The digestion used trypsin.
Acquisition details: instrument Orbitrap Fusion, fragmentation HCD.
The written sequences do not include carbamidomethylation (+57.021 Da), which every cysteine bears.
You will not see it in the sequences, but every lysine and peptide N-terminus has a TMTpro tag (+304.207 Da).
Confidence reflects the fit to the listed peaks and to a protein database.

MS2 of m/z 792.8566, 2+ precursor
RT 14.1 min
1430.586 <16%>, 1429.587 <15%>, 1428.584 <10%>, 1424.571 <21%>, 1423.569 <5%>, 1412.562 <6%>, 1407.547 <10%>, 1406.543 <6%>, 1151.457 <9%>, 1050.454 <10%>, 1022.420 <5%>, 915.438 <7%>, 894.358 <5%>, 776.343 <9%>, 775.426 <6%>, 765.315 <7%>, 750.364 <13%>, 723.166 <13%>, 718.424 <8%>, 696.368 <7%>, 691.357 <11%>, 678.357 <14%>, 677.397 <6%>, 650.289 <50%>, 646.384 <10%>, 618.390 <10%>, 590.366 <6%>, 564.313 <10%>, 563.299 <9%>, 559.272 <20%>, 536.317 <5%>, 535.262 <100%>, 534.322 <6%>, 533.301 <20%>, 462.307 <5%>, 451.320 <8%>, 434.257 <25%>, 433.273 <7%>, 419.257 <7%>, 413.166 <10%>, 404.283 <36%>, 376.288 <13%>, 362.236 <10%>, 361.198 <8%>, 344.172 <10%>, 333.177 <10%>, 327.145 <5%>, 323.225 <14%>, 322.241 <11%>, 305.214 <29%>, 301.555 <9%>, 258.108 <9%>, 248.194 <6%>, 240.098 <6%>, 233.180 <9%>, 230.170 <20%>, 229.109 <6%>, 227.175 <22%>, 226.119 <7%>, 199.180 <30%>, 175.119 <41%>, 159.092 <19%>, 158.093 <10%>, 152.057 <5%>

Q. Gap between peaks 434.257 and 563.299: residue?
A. The spacing of 129.042 matches glutamate (E), whose residue mass is 129.043.

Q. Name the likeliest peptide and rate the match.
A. EEQEDDSSWR, 0.99

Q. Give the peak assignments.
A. 158.093: y1-NH3, 159.092: immonium W, 175.119: y1, 305.214: whole tag, 344.172: y2-NH3, 361.198: y2, 434.257: b1, 535.262: y4, 563.299: b2, 650.289: y5, 691.357: b3, 765.315: y6, 894.358: y7, 1022.420: y8, 1050.454: b6, 1151.457: y9

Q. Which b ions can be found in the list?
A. b1, b2, b3 and b6.

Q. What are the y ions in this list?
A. y1, y2, y4, y5, y6, y7, y8 and y9.